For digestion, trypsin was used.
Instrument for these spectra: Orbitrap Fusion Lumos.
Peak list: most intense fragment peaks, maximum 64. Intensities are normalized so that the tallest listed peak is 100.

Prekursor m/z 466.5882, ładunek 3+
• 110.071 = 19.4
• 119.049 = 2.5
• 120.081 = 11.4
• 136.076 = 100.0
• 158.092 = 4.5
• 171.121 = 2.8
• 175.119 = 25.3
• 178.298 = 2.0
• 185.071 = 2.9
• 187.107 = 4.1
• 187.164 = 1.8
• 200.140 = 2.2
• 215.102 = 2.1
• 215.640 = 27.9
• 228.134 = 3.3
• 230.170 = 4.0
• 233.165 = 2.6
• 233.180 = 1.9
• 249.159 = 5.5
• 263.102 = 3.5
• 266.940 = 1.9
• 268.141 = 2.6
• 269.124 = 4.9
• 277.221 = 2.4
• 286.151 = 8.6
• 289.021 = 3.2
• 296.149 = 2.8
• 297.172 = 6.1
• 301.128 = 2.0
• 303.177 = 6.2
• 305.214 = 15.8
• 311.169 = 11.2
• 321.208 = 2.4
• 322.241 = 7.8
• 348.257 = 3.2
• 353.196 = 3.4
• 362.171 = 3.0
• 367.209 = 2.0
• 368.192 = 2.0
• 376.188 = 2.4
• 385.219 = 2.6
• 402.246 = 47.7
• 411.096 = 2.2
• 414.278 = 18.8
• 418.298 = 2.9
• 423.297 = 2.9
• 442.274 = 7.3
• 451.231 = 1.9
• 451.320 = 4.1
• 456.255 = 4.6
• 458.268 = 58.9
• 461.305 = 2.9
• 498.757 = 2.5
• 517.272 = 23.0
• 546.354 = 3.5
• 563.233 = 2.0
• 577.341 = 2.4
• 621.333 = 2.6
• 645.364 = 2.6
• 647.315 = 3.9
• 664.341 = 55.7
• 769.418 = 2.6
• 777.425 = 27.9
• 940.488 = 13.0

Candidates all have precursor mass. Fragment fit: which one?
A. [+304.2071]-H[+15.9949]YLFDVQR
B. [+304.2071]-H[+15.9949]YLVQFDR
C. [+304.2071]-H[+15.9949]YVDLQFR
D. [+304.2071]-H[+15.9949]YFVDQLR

Best fit: A

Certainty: fairly confident, 90%
Annotation:
175.119 → y1
303.177 → y2
402.246 → y3
517.272 → y4
664.341 → y5
777.425 → y6
940.488 → y7
458.268 → b1
621.333 → b2
311.169 → b2++
498.757 → b5++
158.092 → y1-NH3
286.151 → y2-NH3
385.219 → y3-NH3
647.315 → y5-NH3
187.107 → int. DV-CO
200.140 → int. VQ-CO
215.102 → int. DV
228.134 → int. VQ
263.102 → int. FD
362.171 → int. FDV
376.188 → int. LFD
110.071 → immonium H
120.081 → immonium F
136.076 → immonium Y
305.214 → whole tag